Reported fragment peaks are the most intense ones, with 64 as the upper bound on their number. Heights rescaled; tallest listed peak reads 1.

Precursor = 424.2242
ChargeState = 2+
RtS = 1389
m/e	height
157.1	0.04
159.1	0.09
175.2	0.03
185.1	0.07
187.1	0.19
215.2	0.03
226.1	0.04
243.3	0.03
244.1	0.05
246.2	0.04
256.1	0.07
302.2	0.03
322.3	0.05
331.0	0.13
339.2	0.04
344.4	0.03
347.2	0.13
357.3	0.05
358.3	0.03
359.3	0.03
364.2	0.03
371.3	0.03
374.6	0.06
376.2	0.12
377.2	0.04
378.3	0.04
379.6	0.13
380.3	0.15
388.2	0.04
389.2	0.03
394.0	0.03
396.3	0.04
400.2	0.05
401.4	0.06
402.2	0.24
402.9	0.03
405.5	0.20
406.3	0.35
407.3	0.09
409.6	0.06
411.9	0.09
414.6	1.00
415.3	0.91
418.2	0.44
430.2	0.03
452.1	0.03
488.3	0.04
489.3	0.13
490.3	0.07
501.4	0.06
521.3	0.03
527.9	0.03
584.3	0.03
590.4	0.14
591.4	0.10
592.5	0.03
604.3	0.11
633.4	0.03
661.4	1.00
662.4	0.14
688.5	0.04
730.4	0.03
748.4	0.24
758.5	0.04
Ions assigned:
y1: 175.2
y2: 246.2
y3: 347.2
y4: 418.2
y5: 604.3
y6: 661.4
y7: 748.4
b2: 187.1
b3: 244.1
b4: 430.2
b5: 501.4
y1-H2O: 157.1
y4-H2O: 400.2
y7-H2O: 730.4
b3-H2O: 226.1
b6-H2O: 584.3
a4: 402.2
p-H2O 2+: 415.3
W immonium: 159.1
y6 iso1: 662.4
Candidates, best first:
* VSGWATAR (0.99)
Chemical formula: C37H58N12O11 | Theoretical neutral mass: 846.4348 Da | Explained intensity: 50% | Bond coverage: 7 of 7 | Precursor neutral mass: 846.434 Da

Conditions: Taxon: Haloferax volcanii. Sample details: strain: H66; genotype: wild type; material: cells; extract: cytosolic fraction; medium: Hv-Ca medium with uracil; time: exponential phase (OD650 0.6-0.74). Enzymatic digestion was performed using trypsin. The fragmentation method was CID, and the measurements were made on LTQ Orbitrap Velos. Fragment m/z values are accurate only to about 0.5.